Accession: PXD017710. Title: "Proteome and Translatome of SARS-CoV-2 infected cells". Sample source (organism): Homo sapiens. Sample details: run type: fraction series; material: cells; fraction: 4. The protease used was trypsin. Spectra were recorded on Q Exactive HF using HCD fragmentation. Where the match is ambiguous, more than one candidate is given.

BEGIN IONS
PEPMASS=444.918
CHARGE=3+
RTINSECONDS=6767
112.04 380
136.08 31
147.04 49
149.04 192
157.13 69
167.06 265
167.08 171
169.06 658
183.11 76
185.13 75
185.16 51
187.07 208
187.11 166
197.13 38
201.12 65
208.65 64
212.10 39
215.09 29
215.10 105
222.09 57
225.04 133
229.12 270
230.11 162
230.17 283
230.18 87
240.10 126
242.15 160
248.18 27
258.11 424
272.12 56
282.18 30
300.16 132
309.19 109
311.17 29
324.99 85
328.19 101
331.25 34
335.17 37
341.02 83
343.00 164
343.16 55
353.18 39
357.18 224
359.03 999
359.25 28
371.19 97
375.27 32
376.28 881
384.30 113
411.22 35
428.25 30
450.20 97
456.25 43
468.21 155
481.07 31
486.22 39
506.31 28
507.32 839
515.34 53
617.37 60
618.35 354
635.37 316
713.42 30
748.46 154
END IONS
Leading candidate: (+42.01)-SGALDVLQMK(+229.16)
Chance of being right: 99%
Modifications: acetylation on the N-terminus and a TMT 6/10/11-plex tag on K10; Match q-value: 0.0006; Neutral mass: 1331.732 Da; Stretches of unproven order: S1-G2
Assigned peaks: [(376.28, "y1"), (507.32, "y2"), (635.37, "y3"), (748.46, "y4"), (187.07, "b2"), (258.11, "b3"), (371.19, "b4"), (486.22, "b5"), (359.25, "y1-NH3"), (617.37, "y3-H2O"), (618.35, "y3-NH3"), (169.06, "b2-H2O"), (240.10, "b3-H2O"), (353.18, "b4-H2O"), (468.21, "b5-H2O"), (230.11, "a3"), (157.13, "internal-AL-CO"), (185.13, "internal-AL"), (187.11, "internal-DV-CO"), (201.12, "internal-LD-CO"), (215.10, "internal-DV"), (229.12, "internal-LD"), (242.15, "internal-LQ"), (300.16, "internal-ALD"), (328.19, "internal-LDV"), (357.18, "internal-GALD"), (456.25, "internal-DVLQ"), (230.17, "cleaved tag")]